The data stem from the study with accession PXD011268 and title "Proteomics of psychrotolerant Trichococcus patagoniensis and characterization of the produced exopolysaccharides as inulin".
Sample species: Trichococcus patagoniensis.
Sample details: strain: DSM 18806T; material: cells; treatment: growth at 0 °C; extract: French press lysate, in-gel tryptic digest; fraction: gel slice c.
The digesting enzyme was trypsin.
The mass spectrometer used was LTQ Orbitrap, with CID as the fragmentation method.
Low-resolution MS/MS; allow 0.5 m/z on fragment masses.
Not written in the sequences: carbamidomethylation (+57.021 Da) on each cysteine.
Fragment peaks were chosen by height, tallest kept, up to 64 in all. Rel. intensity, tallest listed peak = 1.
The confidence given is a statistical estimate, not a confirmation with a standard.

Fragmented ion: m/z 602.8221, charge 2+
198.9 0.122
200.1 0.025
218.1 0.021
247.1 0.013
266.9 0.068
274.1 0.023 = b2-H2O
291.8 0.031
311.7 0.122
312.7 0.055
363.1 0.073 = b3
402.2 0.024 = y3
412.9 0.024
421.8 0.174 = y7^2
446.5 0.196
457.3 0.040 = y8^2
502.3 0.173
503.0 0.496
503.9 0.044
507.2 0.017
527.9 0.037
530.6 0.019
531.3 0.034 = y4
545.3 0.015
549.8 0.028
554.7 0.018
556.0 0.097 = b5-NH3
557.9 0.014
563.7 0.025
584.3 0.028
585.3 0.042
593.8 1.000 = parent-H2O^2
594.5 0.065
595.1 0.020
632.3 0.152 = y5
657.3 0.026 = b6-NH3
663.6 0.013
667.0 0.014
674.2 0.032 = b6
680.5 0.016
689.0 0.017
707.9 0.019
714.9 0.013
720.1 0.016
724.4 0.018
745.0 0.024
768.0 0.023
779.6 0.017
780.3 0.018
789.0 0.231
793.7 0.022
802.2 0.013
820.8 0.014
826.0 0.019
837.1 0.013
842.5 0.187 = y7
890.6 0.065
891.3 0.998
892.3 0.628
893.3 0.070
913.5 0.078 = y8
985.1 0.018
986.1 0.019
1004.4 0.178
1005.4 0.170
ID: QYAPITENLR (prob. 0.99)
Modifications: none
Chemical formula: C53H85N15O17
Calculated monoisotopic mass: 1203.6248 Da
Explained intensity: 31%
Cleavages seen: 5 of 9
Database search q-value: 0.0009
Measured neutral mass: 1203.630 Da
Residues whose order the peaks leave open: Q1-Y2, P4-I5, N8-R10